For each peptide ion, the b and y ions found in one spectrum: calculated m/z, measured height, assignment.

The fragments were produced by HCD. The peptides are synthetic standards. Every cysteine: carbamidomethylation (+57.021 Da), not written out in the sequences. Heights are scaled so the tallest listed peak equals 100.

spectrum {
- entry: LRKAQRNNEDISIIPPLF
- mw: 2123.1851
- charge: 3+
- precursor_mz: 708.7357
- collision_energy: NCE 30
[166.086, 8] (y1)
[279.170, 2] (y2)
[376.223, 10] (y3)
[473.276, 78] (y4)
[555.810, 1] (b9^2)
[613.323, 13] (b10^2)
[669.865, 1] (b11^2)
[713.381, 12] (b12^2)
[769.924, 54] (b13^2)
[826.466, 100] (b14^2)
[874.992, 2] (b15^2)
[980.060, 4] (b17^2)
}

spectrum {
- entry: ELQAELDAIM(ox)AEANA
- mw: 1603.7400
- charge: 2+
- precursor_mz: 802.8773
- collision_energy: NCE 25
[204.098, 100] (y2)
[243.134, 13] (b2)
[275.135, 61] (y3)
[371.193, 45] (b3)
[404.178, 17] (y4)
[442.230, 40] (b4)
[475.215, 21] (y5)
[571.272, 74] (b5)
[622.250, 52] (y6)
[684.356, 49] (b6)
[735.334, 20] (y7)
[799.383, 31] (b7)
[870.420, 69] (b8)
[983.504, 55] (b9)
[1034.482, 14] (y10)
[1130.540, 39] (b10)
[1201.577, 23] (b11)
[1234.562, 57] (y12)
[1330.620, 17] (b12)
[1362.621, 13] (y13)
}

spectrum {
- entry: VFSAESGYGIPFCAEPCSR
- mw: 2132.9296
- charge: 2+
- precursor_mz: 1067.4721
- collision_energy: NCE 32
[175.119, 3] (y1)
[247.144, 5] (b2)
[262.151, 2] (y2)
[334.176, 3] (b3)
[519.234, 32] (y4)
[534.256, 2] (b5)
[562.237, 2] (y9^2)
[648.277, 4] (y5)
[678.309, 2] (b7)
[719.314, 5] (y6)
[879.345, 6] (y7)
[898.394, 2] (b9)
[1026.413, 3] (y8)
[1123.466, 100] (y9)
[1236.550, 4] (y10)
[1293.571, 21] (y11)
[1456.635, 5] (y12)
[1513.656, 8] (y13)
[1600.688, 8] (y14)
[1729.731, 2] (y15)
}

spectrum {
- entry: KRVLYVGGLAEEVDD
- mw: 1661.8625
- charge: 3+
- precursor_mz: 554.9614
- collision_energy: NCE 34
[134.045, 86] (y1)
[249.072, 100] (y2)
[285.203, 2] (b2)
[348.140, 3] (y3)
[380.247, 1] (b6^2)
[384.272, 2] (b3)
[437.269, 5] (b8^2)
[493.811, 22] (b9^2)
[497.356, 6] (b4)
[529.329, 28] (b10^2)
[593.851, 47] (b11^2)
[658.372, 60] (b12^2)
[660.419, 9] (b5)
[707.906, 8] (b13^2)
[759.488, 13] (b6)
[765.420, 9] (b14^2)
[816.509, 4] (b7)
[873.531, 10] (b8)
[986.615, 11] (b9)
[1057.652, 8] (b10)
[1186.694, 5] (b11)
[1315.737, 4] (b12)
}

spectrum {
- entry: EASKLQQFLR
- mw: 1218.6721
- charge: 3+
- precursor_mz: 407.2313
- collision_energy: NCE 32
[175.119, 72] (y1)
[288.203, 73] (y2)
[329.182, 3] (b6^2)
[402.740, 3] (y6^2)
[435.271, 100] (y3)
[466.787, 15] (y7^2)
[510.303, 22] (y8^2)
[545.822, 3] (y9^2)
[563.330, 75] (y4)
[691.389, 43] (y5)
[804.473, 58] (y6)
[932.568, 2] (y7)
}

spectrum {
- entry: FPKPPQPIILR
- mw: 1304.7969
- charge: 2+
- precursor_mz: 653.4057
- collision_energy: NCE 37
[175.119, 7] (y1)
[245.128, 9] (b2)
[288.203, 3] (y2)
[373.223, 10] (b3)
[401.287, 2] (y3)
[418.771, 9] (y7^2)
[467.298, 59] (y8^2)
[470.276, 3] (b4)
[531.345, 3] (y9^2)
[611.424, 23] (y5)
[739.482, 5] (y6)
[836.535, 33] (y7)
[933.588, 100] (y8)
[1061.683, 14] (y9)
}

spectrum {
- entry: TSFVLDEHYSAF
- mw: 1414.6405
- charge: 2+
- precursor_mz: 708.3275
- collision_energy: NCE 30
[166.086, 75] (y1)
[189.087, 59] (b2)
[237.123, 28] (y2)
[324.155, 2] (y3)
[336.155, 80] (b3)
[435.224, 31] (b4)
[487.219, 8] (y4)
[548.308, 5] (b5)
[624.278, 27] (y5)
[663.335, 2] (b6)
[753.320, 20] (y6)
[868.347, 44] (y7)
[929.436, 6] (b8)
[981.431, 100] (y8)
[1080.500, 45] (y9)
[1092.500, 8] (b9)
[1179.532, 9] (b10)
[1227.568, 25] (y10)
[1250.569, 6] (b11)
[1314.600, 5] (y11)
}

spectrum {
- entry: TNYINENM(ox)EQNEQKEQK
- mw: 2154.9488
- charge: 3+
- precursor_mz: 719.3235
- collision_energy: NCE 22
[147.113, 1] (y1)
[216.098, 69] (b2)
[275.171, 3] (y2)
[379.161, 41] (b3)
[404.214, 1] (y3)
[492.245, 10] (b4)
[516.259, 1] (y8^2)
[580.781, 1] (y9^2)
[606.288, 2] (b5)
[654.298, 2] (y10^2)
[711.320, 15] (y11^2)
[735.331, 1] (b6)
[775.841, 15] (y12^2)
[832.863, 100] (y13^2)
[889.405, 62] (y14^2)
[970.936, 90] (y15^2)
[1027.958, 3] (y16^2)
}

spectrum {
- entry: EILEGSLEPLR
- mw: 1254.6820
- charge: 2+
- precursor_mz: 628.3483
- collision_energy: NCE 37
[175.119, 18] (y1)
[243.134, 55] (b2)
[356.218, 3] (b3)
[385.256, 55] (y3)
[514.298, 14] (y4)
[627.382, 13] (y5)
[714.414, 15] (y6)
[771.436, 100] (y7)
[900.479, 67] (y8)
[1013.563, 58] (y9)
}

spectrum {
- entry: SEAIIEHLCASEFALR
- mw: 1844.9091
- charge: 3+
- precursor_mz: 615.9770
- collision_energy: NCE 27
[175.119, 3] (y1)
[217.082, 51] (b2)
[253.658, 1] (y4^2)
[288.119, 25] (b3)
[288.203, 1] (y2)
[359.240, 2] (y3)
[401.203, 4] (b4)
[506.309, 7] (y4)
[602.301, 20] (y10^2)
[635.351, 4] (y5)
[666.822, 12] (y11^2)
[722.383, 12] (y6)
[723.364, 52] (y12^2)
[779.906, 31] (y13^2)
[780.389, 34] (b7)
[793.420, 7] (y7)
[815.424, 100] (y14^2)
[879.946, 2] (y15^2)
[893.473, 1] (b8)
[953.451, 16] (y8)
[1066.535, 9] (y9)
[1203.594, 3] (y10)
[1332.636, 2] (y11)
}

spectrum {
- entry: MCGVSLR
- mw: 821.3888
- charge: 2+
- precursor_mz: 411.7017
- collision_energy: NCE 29
[175.119, 11] (y1)
[288.203, 3] (y2)
[292.078, 10] (b2)
[346.181, 10] (y6^2)
[349.100, 4] (b3)
[375.235, 19] (y3)
[474.303, 10] (y4)
[531.325, 100] (y5)
[691.356, 66] (y6)
}

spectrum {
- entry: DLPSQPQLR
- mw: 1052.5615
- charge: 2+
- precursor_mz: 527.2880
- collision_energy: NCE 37
[175.119, 13] (y1)
[229.118, 5] (b2)
[257.161, 2] (y4^2)
[288.203, 4] (y2)
[413.233, 26] (y7^2)
[416.262, 3] (y3)
[513.314, 100] (y4)
[641.373, 24] (y5)
[728.405, 75] (y6)
[825.458, 76] (y7)
}

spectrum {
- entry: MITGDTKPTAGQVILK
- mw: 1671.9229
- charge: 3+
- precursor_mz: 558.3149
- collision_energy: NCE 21
[245.132, 16] (b2)
[346.180, 2] (b3)
[463.787, 2] (y9^2)
[578.358, 3] (y11^2)
[635.872, 2] (y12^2)
[664.383, 11] (y13^2)
[714.906, 100] (y14^2)
[771.448, 9] (y15^2)
[926.567, 3] (y9)
}